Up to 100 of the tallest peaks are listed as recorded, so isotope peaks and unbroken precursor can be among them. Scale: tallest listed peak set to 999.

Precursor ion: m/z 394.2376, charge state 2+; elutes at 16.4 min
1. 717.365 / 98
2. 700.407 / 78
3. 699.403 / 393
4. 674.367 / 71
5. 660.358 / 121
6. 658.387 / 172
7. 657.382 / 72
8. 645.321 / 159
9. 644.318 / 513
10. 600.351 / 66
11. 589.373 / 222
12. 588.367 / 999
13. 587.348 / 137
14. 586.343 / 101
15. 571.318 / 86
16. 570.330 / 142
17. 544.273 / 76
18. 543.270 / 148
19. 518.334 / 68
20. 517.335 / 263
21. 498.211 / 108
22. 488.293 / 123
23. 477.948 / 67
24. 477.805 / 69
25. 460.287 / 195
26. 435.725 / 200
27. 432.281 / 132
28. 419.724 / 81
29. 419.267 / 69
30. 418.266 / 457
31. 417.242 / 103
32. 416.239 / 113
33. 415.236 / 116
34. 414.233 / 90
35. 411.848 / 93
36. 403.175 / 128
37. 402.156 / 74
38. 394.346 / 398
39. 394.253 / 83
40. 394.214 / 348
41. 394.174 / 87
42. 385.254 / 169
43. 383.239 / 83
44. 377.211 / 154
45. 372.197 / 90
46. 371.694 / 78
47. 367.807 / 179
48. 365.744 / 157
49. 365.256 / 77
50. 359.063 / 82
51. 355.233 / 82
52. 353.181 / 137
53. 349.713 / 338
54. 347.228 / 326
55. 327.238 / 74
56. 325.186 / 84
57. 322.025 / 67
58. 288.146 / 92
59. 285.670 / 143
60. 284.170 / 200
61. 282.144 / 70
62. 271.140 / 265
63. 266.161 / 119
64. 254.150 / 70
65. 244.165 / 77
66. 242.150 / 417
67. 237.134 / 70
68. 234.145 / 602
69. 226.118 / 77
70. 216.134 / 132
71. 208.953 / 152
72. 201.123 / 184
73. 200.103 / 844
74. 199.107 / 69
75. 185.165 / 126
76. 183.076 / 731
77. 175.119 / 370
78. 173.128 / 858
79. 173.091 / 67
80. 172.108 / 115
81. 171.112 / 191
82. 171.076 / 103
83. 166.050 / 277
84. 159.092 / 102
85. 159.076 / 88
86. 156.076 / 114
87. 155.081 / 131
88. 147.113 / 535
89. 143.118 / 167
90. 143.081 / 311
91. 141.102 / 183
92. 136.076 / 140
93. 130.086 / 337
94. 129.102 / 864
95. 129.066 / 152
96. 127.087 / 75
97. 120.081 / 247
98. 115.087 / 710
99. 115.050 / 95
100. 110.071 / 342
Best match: AQAVALSK - secure, 99%
Formula: C34H62N10O11
Theoretical neutral mass: 786.4600 Da
Precursor error: +0.9 ppm
Share of listed intensity explained: 42%
Backbone bonds with an ion: 6 of 7
From protein: asparagine synthase (glutamine-hydrolyzing) (A0A0F7SJB0)
Position in protein: 17-24
Stretches of unproven order: A1-Q2
Fragment matches:
y1-H2O 129.102
y1-NH3 130.086
y1 147.113
a2 172.108
b2-NH3 183.076
b2 200.103
y4-NH3++ 201.123
y2-H2O 216.134
y2 234.145
internal-AVA 242.150
b3 271.140
y3 347.228
y7-H2O++ 349.713
b4-NH3 353.181
internal-AVAL 355.233
y4 418.266
y4 iso1 419.267
y5 517.335
y5 iso1 518.334
y6 588.367
y6 iso1 589.373
y7-NH3 699.403
y7-NH3 iso1 700.407

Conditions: The sample was taken from Phaffia rhodozyma. The peptides come from proteins digested with trypsin. Which instrument and fragmentation? Q Exactive HF-X and HCD.